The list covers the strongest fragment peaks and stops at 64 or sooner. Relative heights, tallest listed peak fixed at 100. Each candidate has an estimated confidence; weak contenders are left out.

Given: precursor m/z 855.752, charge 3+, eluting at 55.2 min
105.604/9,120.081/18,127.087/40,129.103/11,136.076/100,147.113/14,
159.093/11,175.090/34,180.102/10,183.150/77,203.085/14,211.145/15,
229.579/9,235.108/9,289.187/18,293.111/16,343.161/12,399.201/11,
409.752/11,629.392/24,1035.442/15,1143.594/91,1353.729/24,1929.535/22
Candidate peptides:
* AMYEDGADVIM(+15.99)PISGGANQGVLAAAK | 55%
* something else | 45%
Neutral mass: 2564.234 Da
Explained peaks:
105.604/9 = unknown,120.081/18 = unknown,127.087/40 = unknown,129.103/11 = y(1)-H2O,136.076/100 = imm(Y),147.113/14 = y(1),
159.093/11 = unknown,175.090/34 = a(2),180.102/10 = unknown,183.150/77 = int PI-CO,203.085/14 = b(2),211.145/15 = int PI,
229.579/9 = unknown,235.108/9 = unknown,289.187/18 = y(3),293.111/16 = int YE,343.161/12 = int GADV,399.201/11 = unknown,
409.752/11 = unknown,629.392/24 = y(7),1035.442/15 = unknown,1143.594/91 = y(13),1353.729/24 = y(15),1929.535/22 = unknown

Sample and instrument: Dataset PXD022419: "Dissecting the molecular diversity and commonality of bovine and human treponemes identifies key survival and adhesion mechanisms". The sample: organism: Treponema pedis; material: cell pellet. The peptides come from proteins digested with trypsin. Instrument used: Q Exactive.